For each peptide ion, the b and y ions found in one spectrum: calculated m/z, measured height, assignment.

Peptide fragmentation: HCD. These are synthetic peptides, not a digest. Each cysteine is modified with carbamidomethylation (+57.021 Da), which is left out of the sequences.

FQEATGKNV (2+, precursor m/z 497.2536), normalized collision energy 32
118.086 | 90 <y1+>
232.129 | 120 <y2+>
276.134 | 999 <b2+>
360.224 | 210 <y3+>
405.177 | 180 <b3+>
417.246 | 320 <y4+>
518.293 | 400 <y5+>
589.330 | 350 <y6+>
718.373 | 679 <y7+>

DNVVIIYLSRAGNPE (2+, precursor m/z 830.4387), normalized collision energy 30
148.060 | 30 <y1+>
230.077 | 549 <b2+>
245.113 | 999 <y2+>
329.146 | 739 <b3+>
359.156 | 40 <y3+>
428.214 | 470 <b4+>
487.215 | 40 <y5+>
541.298 | 220 <b5+>
643.316 | 140 <y6+>
654.382 | 70 <b6+>
730.348 | 280 <y7+>
817.445 | 30 <b7+>
843.432 | 210 <y8+>
930.529 | 10 <b8+>
1006.495 | 480 <y9+>
1119.579 | 470 <y10+>
1173.663 | 140 <b10+>
1232.663 | 400 <y11+>
1244.700 | 50 <b11+>
1301.721 | 70 <b12+>
1331.732 | 130 <y12+>
1415.764 | 350 <b13+>

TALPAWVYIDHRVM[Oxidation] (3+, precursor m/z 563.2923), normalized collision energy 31
166.053 | 20 <y1+>
173.092 | 999 <b2+>
265.122 | 30 <y2+>
279.644 | 40 <y4++>
286.176 | 90 <b3+>
337.158 | 20 <y5++>
393.700 | 20 <y6++>
421.223 | 70 <y3+>
475.232 | 110 <y7++>
524.766 | 110 <y8++>
558.282 | 430 <y4+>
617.805 | 310 <y9++>
653.324 | 220 <y10++>
673.309 | 210 <y5+>
701.850 | 779 <y11++>
758.392 | 120 <y12++>
786.393 | 210 <y6+>
793.911 | 20 <y13++>
949.456 | 440 <y7+>
1048.524 | 170 <y8+>
1234.604 | 50 <y9+>
1305.641 | 20 <y10+>

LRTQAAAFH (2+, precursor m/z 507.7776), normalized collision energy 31
156.077 | 999 <y1+>
270.192 | 20 <b2+>
303.145 | 170 <y2+>
321.190 | 20 <b6++>
374.182 | 40 <y3+>
445.219 | 20 <y4+>
516.257 | 20 <y5+>
570.336 | 30 <b5+>
641.373 | 70 <b6+>
712.410 | 310 <b7+>
745.363 | 30 <y7+>
859.478 | 609 <b8+>

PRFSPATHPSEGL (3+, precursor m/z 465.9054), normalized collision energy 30
132.102 | 729 <y1+>
189.123 | 360 <y2+>
244.634 | 30 <b4++>
254.161 | 50 <b2+>
293.161 | 50 <b5++>
328.679 | 30 <b6++>
379.203 | 30 <b7++>
447.733 | 350 <b8++>
488.262 | 130 <b4+>
496.259 | 30 <b9++>
502.251 | 70 <y5+>
539.775 | 280 <b10++>
604.296 | 340 <b11++>
632.807 | 999 <b12++>
656.352 | 40 <b6+>
757.399 | 250 <b7+>
894.458 | 619 <b8+>

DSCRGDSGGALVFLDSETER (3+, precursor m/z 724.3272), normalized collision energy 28
175.119 | 70 <y1+>
304.162 | 10 <y2+>
405.209 | 90 <y3+>
446.664 | 60 <b9++>
482.183 | 310 <b10++>
498.735 | 80 <y8++>
534.252 | 80 <y4+>
538.725 | 440 <b11++>
548.269 | 20 <y9++>
588.259 | 270 <b12++>
621.284 | 310 <y5+>
661.793 | 80 <b13++>
691.246 | 20 <b6+>
718.335 | 100 <b14++>
736.311 | 779 <y6+>
849.395 | 619 <y7+>
892.321 | 50 <b9+>
963.358 | 659 <b10+>
996.463 | 999 <y8+>
1076.443 | 579 <b11+>
1095.532 | 260 <y9+>
1175.511 | 280 <b12+>
1208.616 | 20 <y10+>
1322.579 | 60 <b13+>